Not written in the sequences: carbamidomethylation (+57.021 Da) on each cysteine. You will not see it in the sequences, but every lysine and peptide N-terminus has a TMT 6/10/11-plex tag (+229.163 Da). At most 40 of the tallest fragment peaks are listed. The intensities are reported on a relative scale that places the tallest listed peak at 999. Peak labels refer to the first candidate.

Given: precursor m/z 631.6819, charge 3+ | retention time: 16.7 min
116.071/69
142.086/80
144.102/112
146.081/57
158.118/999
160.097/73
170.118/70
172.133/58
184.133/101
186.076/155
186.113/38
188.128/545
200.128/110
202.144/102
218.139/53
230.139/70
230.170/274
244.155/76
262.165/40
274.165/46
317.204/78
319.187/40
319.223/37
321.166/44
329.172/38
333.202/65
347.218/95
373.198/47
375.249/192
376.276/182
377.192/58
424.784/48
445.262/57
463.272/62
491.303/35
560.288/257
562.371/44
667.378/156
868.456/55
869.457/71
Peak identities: {"tag ion": 230.170, "b1": 317.204, "y1": 376.276, "y3 2+": 424.784, "b2": 445.262, "y2": 491.303, "b3": 560.288, "y8 2+": 667.378}
Best hit: SQDGNNAEKDK, probability 0.99
Calculated monoisotopic mass: 1892.0208 Da; Mass error: +1.6 ppm; Matched intensity: 23%; Bond coverage: 6 of 10; Protein's organism: Mus musculus; Observed mass: 1892.024 Da

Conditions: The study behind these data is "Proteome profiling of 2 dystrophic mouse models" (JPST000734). The biological source of the sample is Mus musculus. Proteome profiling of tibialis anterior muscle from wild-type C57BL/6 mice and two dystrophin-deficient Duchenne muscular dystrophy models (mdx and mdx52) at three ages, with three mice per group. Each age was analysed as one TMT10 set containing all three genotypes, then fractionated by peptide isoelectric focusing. Experimental condition: strain: C57BL/6 background; material: tibialis anterior muscle; health: mixed: healthy and Duchenne muscular dystrophy models; time: 80 weeks of age; multiplexed genotypes: wild type, mdx, mdx52 (3 mice each); fraction: IEF fraction 48. Protein digestion was performed with trypsin. For these measurements the instrument was Q Exactive and fragmentation was done by HCD.